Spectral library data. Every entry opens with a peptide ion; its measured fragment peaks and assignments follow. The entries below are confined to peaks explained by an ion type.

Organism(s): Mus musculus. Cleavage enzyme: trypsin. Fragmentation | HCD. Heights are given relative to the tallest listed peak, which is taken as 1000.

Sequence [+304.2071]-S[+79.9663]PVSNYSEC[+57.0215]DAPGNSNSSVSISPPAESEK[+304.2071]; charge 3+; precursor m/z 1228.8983
269.124 : 174 internal PGN
395.192 : 162 internal PPAE
451.319 : 456 y1
482.766 : 154 y6^2+
531.293 : 712 y7^2+
557.231 : 103 internal PGNSNS
570.356 : 223 b3-H3PO4
580.362 : 164 y2
667.394 : 510 y3
668.333 : 179 b3
796.436 : 239 y4
867.471 : 140 y5
934.498 : 145 b6-H3PO4
964.524 : 484 y6
1061.577 : 1000 y7
1148.608 : 463 y8
1261.689 : 115 y9
1348.727 : 98 y10
1425.621 : 183 b10-H3PO4
1496.656 : 215 b11-H3PO4
Confidence: high, 99%

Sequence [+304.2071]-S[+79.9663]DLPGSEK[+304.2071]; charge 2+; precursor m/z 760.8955
305.214 : 287 whole tag
451.319 : 447 y1
489.262 : 635 b2-H3PO4
587.238 : 161 b2
602.345 : 349 b3-H3PO4
711.906 : 1000 precursor-H3PO4^2+
724.416 : 137 y4
821.467 : 971 y5
934.551 : 199 y6
Confidence: high, 99%

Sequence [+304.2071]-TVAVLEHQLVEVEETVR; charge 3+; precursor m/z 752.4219
110.071 : 666 immonium H
175.119 : 203 y1
249.098 : 101 internal EH-H2O
266.124 : 192 internal HQ
267.108 : 88 internal EH
305.214 : 95 whole tag
375.234 : 145 y3
406.262 : 158 b1
504.277 : 169 y4
505.330 : 246 b2
527.813 : 337 b7^2+
548.371 : 87 a3
576.366 : 777 b3
591.843 : 522 b8^2+
633.319 : 124 y5
647.440 : 86 a4
648.384 : 177 b9^2+
675.435 : 1000 b4
732.387 : 306 y6
762.440 : 90 b11^2+
788.519 : 542 b5
843.419 : 77 y7-H2O
861.429 : 469 y7
889.564 : 92 a6
917.560 : 927 b6
960.497 : 812 y8
1073.581 : 916 y9
1183.629 : 94 y10-H2O
1184.614 : 224 y10-NH3
1201.639 : 531 y10
1338.697 : 252 y11
1467.740 : 129 y12
1580.823 : 103 y13
Confidence: high, 99%